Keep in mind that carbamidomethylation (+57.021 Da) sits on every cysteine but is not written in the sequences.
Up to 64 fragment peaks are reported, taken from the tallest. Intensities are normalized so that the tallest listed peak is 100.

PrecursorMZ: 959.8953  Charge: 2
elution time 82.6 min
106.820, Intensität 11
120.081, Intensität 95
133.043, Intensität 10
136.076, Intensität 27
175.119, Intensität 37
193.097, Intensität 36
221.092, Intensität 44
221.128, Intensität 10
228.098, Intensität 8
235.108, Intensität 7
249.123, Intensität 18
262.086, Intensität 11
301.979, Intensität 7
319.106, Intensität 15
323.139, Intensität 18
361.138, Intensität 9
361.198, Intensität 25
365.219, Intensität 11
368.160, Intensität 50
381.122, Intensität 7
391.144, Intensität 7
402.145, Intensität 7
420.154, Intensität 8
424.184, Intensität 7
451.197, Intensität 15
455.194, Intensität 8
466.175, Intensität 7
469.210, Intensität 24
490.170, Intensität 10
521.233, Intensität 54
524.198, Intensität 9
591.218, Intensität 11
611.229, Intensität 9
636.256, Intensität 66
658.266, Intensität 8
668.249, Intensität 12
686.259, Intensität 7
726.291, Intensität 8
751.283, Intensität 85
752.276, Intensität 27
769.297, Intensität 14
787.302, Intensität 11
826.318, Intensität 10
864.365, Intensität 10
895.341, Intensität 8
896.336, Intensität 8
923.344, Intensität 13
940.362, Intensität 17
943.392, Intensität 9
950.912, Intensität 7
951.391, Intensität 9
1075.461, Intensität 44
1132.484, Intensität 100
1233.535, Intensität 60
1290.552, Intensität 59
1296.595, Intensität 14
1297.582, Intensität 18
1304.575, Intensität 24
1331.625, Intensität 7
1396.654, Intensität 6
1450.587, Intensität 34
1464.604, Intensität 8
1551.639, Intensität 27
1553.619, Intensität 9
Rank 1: GYFSCATGNPIDDCWR
Conf.: 0.99
Chemical formula: C82H115N23O27S2
Theoretical neutral mass: 1917.7774 Da
Mass error: -0.7 ppm
Explained intensity: 68%
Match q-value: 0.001
Fragment matches:
immonium F: 120.08
immonium C(cam): 133.04
immonium Y: 136.08
y1: 175.12
a2: 193.10
b2: 221.09
int. FS: 235.11
int. SCA: 319.11
y2: 361.20
b3: 368.16
int. SCAT: 420.15
b4: 455.19
int. FSCA: 466.18
y3: 521.23
y4: 636.26
a6: 658.27
b6-H2O: 668.25
b6: 686.26
y5: 751.28
b7-H2O: 769.30
b7: 787.30
b8-H2O: 826.32
y6: 864.37
b9-H2O: 940.36
p-NH3++: 951.39
y8: 1075.46
y9: 1132.48
y10: 1233.54
y11: 1304.58
y12: 1464.60
y13: 1551.64

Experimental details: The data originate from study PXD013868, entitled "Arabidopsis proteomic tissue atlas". The sample analysed here came from Arabidopsis thaliana. The sample: strain: Columbia-0; genotype: wild type. The proteins underwent trypsin digestion. Instrument: Q Exactive HF; fragmentation: HCD.